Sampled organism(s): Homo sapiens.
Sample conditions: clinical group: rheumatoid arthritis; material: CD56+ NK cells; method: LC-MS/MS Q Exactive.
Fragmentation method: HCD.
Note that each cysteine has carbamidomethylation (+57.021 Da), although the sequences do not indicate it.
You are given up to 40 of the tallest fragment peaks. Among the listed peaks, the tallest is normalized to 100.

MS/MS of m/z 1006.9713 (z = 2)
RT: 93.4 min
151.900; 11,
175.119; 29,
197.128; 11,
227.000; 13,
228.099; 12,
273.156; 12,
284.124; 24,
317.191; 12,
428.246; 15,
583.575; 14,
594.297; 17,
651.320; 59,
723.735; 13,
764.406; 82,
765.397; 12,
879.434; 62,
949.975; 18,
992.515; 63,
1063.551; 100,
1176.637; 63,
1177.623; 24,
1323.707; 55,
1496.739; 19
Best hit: DGTENGDFLALDLGGTNFR isolated at M+1 0.90
PTMs: none
Matched intensity: 71%
Backbone bonds with an ion: 9 of 18
Protein match: Hexokinase-1 (HK1, P19367)
Protein positions: 521-539
Taxon: Homo sapiens
Measured neutral mass: 2011.928 Da (M+1 peak)
Residues whose order the peaks leave open: D1-D7, G15-F18
Annotated peaks: y1 at 175.119; y5 at 594.297; y6 at 651.320; y7 at 764.406; y8 at 879.434; y9 at 992.515; y10 at 1063.551; y11 at 1176.637; y12 at 1323.707